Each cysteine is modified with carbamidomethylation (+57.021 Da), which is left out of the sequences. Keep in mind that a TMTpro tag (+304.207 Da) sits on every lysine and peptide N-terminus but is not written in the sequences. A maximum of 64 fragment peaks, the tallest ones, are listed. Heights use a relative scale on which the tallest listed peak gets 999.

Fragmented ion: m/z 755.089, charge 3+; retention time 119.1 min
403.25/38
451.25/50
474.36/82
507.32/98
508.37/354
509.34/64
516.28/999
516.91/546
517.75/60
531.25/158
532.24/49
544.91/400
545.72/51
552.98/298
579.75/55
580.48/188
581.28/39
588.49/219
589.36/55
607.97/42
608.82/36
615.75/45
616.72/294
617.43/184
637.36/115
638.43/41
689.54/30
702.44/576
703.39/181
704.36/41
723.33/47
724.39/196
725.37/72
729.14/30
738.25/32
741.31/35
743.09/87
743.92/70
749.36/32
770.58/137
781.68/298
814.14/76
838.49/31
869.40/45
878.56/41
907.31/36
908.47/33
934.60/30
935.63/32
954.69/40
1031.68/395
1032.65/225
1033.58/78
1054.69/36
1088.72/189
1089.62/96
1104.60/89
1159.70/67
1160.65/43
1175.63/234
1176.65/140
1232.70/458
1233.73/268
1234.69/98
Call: GSPGVPSFAAGPPISEGK
Chance of being right: 99%
Elemental formula: C90[13C]14H165N21[15N]4O30
Monoisotopic mass: 2262.2505 Da
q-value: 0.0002
Source protein: Corneodesmosin (CDSN, Q15517)
Residues: 332-349
Species: Homo sapiens
Measured neutral mass: 2262.245 Da
Identified fragments: {"451.25": "y1", "508.37": "y2", "509.34": "y2 M+1", "516.28": "y7(2+)", "544.91": "y8(2+)", "552.98": "b9(2+)", "580.48": "y9(2+)", "588.49": "b10(2+)", "616.72": "b11(2+)", "637.36": "y3", "638.43": "y3 M+1", "689.54": "y11(2+)", "702.44": "b5", "703.39": "b5 M+1", "724.39": "y4", "725.37": "y4 M+1", "770.58": "b14(2+)", "781.68": "y13(2+)", "814.14": "b15(2+)", "878.56": "b16(2+)", "934.60": "y6", "1031.68": "y7", "1032.65": "y7 M+1", "1088.72": "y8", "1089.62": "y8 M+1", "1104.60": "b9", "1159.70": "y9", "1160.65": "y9 M+1", "1175.63": "b10", "1176.65": "b10 M+1", "1232.70": "b11", "1233.73": "b11 M+1"}

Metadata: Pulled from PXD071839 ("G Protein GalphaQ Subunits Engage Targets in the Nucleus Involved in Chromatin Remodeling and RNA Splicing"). Sample: Homo sapiens. Sample details: strain: HEK293A; material: cells; extract: streptavidin pulldown of biotinylated proteins; multiplexed conditions: Galphaq(Q209L)-TurboID, Galphaq(wild type)-TurboID, TurboID-CaaX control. Digestion was done with trypsin. Acquired on Orbitrap Fusion with CID. Fragment m/z values are accurate only to about 0.5.